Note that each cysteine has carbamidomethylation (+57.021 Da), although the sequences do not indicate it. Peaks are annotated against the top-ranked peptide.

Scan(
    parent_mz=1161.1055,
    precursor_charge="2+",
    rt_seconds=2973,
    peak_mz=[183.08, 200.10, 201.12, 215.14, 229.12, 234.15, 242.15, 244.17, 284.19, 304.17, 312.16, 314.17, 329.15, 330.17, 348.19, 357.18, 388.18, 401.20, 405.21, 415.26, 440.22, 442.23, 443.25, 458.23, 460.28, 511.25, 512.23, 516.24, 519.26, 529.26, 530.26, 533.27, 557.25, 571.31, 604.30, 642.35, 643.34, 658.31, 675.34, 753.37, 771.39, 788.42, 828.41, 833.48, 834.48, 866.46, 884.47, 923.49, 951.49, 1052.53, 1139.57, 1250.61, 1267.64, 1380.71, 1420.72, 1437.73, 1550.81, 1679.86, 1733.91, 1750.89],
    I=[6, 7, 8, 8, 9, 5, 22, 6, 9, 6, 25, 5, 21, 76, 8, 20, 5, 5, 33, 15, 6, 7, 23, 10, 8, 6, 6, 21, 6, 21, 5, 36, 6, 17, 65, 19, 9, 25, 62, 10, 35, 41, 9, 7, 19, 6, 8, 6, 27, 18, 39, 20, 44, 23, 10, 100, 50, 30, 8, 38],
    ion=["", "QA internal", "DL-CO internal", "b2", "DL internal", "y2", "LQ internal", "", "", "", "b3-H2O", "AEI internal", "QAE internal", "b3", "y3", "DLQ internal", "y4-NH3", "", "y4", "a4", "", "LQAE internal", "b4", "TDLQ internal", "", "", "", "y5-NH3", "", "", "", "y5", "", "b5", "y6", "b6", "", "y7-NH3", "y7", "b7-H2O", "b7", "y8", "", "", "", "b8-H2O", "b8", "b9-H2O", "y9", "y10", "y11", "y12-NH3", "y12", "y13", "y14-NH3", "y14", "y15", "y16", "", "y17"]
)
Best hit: LTDLQAEIGIQSTYLAAQGNSK 0.99
Modifications: none; Monoisotopic mass: 2320.1911 Da; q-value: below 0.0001; Species: Myxococcus xanthus; Measured neutral mass: 2320.196 Da; Residues the ladder does not order: L1-T2, S21-K22

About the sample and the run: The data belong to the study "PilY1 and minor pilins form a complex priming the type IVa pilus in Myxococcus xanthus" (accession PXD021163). This sample is of Myxococcus xanthus DK 1622 origin. Recorded for this sample: strain: DK1622 derivative. Enzyme: trypsin. Instrument = Q Exactive.